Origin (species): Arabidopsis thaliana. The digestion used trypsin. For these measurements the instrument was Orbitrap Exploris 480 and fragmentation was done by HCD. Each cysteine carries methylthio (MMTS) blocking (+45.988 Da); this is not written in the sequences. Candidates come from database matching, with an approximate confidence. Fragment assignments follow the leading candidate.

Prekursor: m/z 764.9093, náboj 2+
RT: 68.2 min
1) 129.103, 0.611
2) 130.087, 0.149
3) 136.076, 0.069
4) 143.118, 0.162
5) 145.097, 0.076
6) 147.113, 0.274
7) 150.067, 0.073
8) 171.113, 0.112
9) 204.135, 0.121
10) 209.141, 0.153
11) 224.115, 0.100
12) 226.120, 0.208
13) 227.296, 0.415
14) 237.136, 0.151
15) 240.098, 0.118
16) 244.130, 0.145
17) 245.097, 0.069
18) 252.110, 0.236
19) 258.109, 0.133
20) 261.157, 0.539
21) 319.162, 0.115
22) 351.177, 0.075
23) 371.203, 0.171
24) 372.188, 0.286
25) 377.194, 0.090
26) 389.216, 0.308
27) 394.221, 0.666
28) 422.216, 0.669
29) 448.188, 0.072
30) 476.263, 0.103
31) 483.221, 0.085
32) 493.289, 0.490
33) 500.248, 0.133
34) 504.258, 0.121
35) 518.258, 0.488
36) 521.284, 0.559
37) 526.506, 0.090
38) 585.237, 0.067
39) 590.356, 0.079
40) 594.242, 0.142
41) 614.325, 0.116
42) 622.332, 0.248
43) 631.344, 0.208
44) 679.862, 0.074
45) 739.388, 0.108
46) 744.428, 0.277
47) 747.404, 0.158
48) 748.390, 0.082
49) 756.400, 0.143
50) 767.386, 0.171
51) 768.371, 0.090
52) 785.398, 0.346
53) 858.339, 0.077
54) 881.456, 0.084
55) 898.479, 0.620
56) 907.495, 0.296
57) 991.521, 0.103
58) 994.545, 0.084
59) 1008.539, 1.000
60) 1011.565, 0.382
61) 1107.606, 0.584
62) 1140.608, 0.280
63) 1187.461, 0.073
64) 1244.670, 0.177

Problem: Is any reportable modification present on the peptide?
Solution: No, there is none to report.

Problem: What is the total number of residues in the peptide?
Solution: It contains 13 residues.

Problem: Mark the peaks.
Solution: 129.10 is y1-H2O | 130.09 is y1-NH3 | 136.08 is Imm-Y | 143.12 is a2 | 147.11 is y1 | 171.11 is b2 | 209.14 is internal-HV-CO | 224.12 is internal-NH-CO | 237.14 is internal-HV | 240.10 is internal-EQ-H2O | 244.13 is y2-NH3 | 252.11 is internal-NH | 258.11 is internal-EQ | 261.16 is y2 | 351.18 is internal-NHV | 371.20 is y3-H2O | 372.19 is y3-NH3 | 389.22 is y3 | 394.22 is a4 | 422.22 is b4 | 493.29 is a5 | 500.25 is y4-H2O | 504.26 is b5-NH3 | 518.26 is y4 | 521.28 is b5 | 622.33 is b6 | 631.34 is y5 | 679.86 is y11^2 | 744.43 is y6 | 756.40 is prec-NH3^2 | 767.39 is b7-H2O | 768.37 is b7-NH3 | 785.40 is b7 | 881.46 is b8-NH3 | 898.48 is b8 | 907.50 is y7 | 991.52 is y8-NH3 | 994.55 is b9-NH3 | 1008.54 is y8 | 1011.57 is b9 | 1107.61 is y9 | 1140.61 is b10 | 1244.67 is y10

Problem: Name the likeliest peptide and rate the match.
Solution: GLNHVTYLIEQNK (0.99)

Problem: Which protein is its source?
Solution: Large ribosomal subunit protein eL8z (RPL7AA, P49692), residues 130 to 142 (other genes whose proteins hold it: 4).

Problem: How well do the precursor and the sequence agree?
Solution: Calculated m/z: 764.9095; error: -0.3 ppm.

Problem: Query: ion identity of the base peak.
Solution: m/z 1008.539, ion y8, the last 8 residues (TYLIEQNK), charge 1+.

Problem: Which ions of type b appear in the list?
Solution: b2, b4, b5, b6, b7, b8, b9 and b10.